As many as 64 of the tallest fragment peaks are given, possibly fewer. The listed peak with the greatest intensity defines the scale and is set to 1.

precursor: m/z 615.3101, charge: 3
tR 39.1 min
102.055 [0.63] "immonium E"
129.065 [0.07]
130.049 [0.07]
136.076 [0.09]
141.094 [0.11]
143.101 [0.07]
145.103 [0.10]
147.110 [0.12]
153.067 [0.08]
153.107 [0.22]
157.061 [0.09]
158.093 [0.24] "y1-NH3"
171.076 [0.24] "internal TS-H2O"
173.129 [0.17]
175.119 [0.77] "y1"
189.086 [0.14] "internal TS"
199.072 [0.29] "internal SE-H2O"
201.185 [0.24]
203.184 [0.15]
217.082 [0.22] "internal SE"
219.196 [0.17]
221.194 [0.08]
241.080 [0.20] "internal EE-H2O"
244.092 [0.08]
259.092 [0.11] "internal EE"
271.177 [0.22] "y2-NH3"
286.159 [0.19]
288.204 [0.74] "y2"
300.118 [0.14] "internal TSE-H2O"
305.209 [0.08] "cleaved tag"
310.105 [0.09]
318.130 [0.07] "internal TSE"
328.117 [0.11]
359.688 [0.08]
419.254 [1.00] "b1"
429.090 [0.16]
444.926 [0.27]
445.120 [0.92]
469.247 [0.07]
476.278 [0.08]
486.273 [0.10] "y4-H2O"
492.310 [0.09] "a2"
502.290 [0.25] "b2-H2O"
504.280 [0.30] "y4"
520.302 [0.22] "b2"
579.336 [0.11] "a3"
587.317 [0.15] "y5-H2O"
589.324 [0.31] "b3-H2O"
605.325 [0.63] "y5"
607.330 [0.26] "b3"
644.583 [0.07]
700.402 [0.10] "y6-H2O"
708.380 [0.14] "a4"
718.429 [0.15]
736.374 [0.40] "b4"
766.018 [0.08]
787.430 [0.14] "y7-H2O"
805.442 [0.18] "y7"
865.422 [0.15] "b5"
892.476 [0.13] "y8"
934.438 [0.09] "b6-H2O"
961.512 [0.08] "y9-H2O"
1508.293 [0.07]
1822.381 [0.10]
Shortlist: {"(itraq8)-NTSEESSSLTSELR": "99%"}
Modifications: an iTRAQ 8-plex tag on the N-terminus; Molecular formula: C67[13C]7H126N21[15N]O32; Matched intensity: 67%; Precursor neutral mass: 1842.908 Da

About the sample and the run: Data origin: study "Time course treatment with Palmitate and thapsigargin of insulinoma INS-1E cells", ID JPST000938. This one is from Rattus rattus. Experimental condition: material: INS-1E insulinoma cells; strain: INS-1E. The enzyme used for digestion was trypsin. Instrument = LTQ Orbitrap Velos; fragmentation = HCD.